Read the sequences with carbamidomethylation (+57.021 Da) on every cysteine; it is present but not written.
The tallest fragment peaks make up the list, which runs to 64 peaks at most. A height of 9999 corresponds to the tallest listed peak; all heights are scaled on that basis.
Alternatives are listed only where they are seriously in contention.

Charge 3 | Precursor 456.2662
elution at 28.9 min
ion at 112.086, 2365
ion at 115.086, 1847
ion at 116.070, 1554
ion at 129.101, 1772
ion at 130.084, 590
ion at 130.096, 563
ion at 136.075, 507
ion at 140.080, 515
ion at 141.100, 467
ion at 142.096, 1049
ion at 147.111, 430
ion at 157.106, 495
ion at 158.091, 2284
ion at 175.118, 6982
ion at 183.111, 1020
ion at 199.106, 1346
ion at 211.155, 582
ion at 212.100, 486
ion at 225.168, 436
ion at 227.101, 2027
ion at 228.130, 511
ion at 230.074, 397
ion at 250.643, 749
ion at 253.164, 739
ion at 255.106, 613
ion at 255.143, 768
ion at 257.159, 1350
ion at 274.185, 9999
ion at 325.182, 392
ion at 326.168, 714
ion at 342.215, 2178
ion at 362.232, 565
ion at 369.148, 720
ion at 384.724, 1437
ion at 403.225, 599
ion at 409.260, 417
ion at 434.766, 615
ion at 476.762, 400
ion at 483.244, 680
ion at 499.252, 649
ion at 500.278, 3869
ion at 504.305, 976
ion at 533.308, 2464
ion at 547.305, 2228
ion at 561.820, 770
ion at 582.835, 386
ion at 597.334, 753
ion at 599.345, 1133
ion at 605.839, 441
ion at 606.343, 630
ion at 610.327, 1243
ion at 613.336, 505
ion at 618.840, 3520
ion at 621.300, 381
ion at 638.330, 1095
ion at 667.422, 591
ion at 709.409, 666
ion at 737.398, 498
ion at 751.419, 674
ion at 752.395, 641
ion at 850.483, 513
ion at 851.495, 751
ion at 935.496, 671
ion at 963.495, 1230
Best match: INDRIRVPEVR (confident)
Molecular formula: C58H103N21O17; Calculated monoisotopic mass: 1365.7841 Da; Mass error: -5.3 ppm; Share of listed intensity explained: 63%; Bond coverage: 8 of 10; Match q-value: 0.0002; Organism: Streptomyces coelicolor
Assignments: {"112.086": "imm R-17", "157.106": "y1-18", "158.091": "y1-17", "175.118": "y1", "199.106": "int. PE-28", "227.101": "int. PE", "228.130": "b2", "230.074": "int. ND", "250.643": "y4^2", "257.159": "y2-17", "274.185": "y2", "326.168": "int. VPE", "342.215": "y8^3", "384.724": "b6^2", "403.225": "y3", "434.766": "y7^2", "499.252": "b4", "500.278": "y4", "504.305": "y8-17^2", "547.305": "b9^2", "561.820": "y9-17^2", "599.345": "y5", "618.840": "y10-17^2", "751.419": "b6-17", "850.483": "b7-17", "851.495": "y7-17"}

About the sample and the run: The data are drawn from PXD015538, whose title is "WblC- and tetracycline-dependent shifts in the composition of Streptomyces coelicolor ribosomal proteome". Derived from Streptomyces coelicolor A3(2). The study tests whether the antibiotic-responsive transcription factor WblC (WhiB7) changes the protein composition of ribosomes during tetracycline stress in Streptomyces coelicolor. 70S ribosome fractions from untreated wild type, tetracycline-treated wild type and tetracycline-treated ΔwblC cells were compared by label-free quantitative proteomics. YEME cultures treated with 0.25 µg/ml tetracycline for 2 h; 70S ribosomes purified by sucrose gradient, urea denatured, reduced, alkylated, trypsin digested, C18 cleaned; nanoLC C18 100 min gradient, Q Exactive HCD, label-free quantification in MaxQuant. Sample conditions: strain: A3(2); material: 70S ribosome fraction; genotype: wild type; treatment: untreated. For digestion, trypsin was used. Instrument = Q Exactive; fragmentation = HCD.